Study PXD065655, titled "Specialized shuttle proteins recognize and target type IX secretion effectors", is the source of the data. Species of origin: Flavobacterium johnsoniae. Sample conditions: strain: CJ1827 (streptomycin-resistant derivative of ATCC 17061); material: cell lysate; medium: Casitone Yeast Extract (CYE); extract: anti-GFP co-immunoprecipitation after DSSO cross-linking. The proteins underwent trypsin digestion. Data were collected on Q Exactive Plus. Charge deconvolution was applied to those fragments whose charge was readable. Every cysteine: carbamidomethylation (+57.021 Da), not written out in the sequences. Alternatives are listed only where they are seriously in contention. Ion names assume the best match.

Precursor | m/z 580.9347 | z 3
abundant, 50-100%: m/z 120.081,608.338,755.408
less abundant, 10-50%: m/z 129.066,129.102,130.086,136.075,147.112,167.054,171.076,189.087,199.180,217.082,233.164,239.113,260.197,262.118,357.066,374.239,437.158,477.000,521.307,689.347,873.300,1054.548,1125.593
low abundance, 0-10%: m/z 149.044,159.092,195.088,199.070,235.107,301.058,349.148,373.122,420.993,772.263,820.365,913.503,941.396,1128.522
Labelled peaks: 147.11: y1, 260.20: y2, 374.24: y3, 521.31: y4, 608.34: y5, 755.41: y6, 1054.55: y9, 1125.59: y10, 689.35: y12++, 820.37: y14++, 217.08: b2, 873.30: b8, 437.16: b8++, 129.10: y1-H2O, 130.09: y1-NH3, 199.07: b2-H2O, 189.09: a2, 129.07: AG internal, 235.11: FS internal, 262.12: FN internal, 349.15: SFN internal, 120.08: imm F
What it could be:
1) TDM[Oxidation]N[Deamidated]HAGEIFSFNLK	0.95
Formula: C76H113N19O26S; Mass error: -0.1 ppm; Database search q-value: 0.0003; Species: Flavobacterium johnsoniae